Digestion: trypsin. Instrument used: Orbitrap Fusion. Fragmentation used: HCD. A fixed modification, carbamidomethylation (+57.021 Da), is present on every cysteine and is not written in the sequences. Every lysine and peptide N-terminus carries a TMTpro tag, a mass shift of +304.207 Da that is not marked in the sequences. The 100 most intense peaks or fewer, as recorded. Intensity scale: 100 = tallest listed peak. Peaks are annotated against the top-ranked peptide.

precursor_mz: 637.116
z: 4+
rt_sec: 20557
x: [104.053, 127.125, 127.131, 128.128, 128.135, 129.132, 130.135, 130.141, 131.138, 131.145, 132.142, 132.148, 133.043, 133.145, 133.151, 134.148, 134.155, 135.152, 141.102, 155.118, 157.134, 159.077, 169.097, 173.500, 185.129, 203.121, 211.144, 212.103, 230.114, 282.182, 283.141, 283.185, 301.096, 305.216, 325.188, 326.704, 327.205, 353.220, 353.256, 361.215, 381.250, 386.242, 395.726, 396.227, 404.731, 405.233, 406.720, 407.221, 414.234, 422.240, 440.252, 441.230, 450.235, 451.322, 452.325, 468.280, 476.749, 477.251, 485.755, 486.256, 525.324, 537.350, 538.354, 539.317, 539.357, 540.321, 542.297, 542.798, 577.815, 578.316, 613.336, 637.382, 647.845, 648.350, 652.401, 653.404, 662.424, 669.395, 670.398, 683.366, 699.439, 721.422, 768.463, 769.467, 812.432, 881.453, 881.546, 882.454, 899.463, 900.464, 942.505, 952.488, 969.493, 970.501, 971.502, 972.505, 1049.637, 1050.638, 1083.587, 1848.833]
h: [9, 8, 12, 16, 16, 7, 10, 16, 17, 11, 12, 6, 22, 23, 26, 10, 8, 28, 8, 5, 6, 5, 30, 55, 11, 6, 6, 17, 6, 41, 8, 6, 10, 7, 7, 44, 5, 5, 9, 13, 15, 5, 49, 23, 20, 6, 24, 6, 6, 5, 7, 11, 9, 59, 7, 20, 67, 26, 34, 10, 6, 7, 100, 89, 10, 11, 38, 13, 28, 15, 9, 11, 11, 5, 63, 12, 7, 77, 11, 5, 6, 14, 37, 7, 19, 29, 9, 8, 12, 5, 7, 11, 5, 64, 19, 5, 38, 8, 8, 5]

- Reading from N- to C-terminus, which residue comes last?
  That is lysine (K).

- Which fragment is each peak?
  - 451.32: y1 +K
- 538.35: y2 +S
- 669.40: y3 +M
- 768.46: y4 +V
- 881.55: y5 +L
- 1049.64: y7 +PA
- 525.32: y7²⁺
- 468.28: b1 +Y
- 539.32: b2 +A
- 652.40: b3 +I
- 812.43: b4 +C
- 899.46: b5 +S
- 970.50: b6 +A
- 1083.59: b7 +L
- 881.45: b5-H2O
- 952.49: b6-H2O
- 942.51: a6
- 141.10: internal-PA-CO
- 157.13: internal-AI-CO
- 159.08: internal-SA
- 169.10: internal-PA
- 185.13: internal-AI
- 211.14: internal-LP
- 212.10: internal-AAS-H2O
- 230.11: internal-AAS
- 282.18: internal-ALP
- 327.21: internal-ALAA
- 353.22: internal-ALPA
- 381.25: internal-PALV
- 104.05: imm(M)
- 133.04: imm(C(cam))
- 305.22: tag ion
- 127.13: tag reporter
- 127.13: tag reporter
- 128.13: tag reporter
- 128.14: tag reporter
- 129.13: tag reporter
- 130.14: tag reporter
- 130.14: tag reporter
- 131.14: tag reporter
- 131.15: tag reporter
- 132.14: tag reporter
- 132.15: tag reporter
- 133.15: tag reporter
- 133.15: tag reporter
- 134.15: tag reporter
- 134.16: tag reporter
- 135.15: tag reporter
- 283.19: internal-ALP iso1
- 452.33: y1 iso1
- 539.36: y2 iso1
- 540.32: b2 iso1
- 653.40: b3 iso1
- 670.40: y3 iso1
- 769.47: y4 iso1
- 882.45: b5-H2O iso1
- 900.46: b5 iso1
- 971.50: b6 iso1
- 972.51: b6 iso2
- 1050.64: y7 iso1

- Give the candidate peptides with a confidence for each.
  YAICSALAASALPALVMSK
Reliability: secure

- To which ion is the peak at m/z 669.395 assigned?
  What appears at m/z 669.395 is y3, namely the last 3 residues (MSK), charge 1+.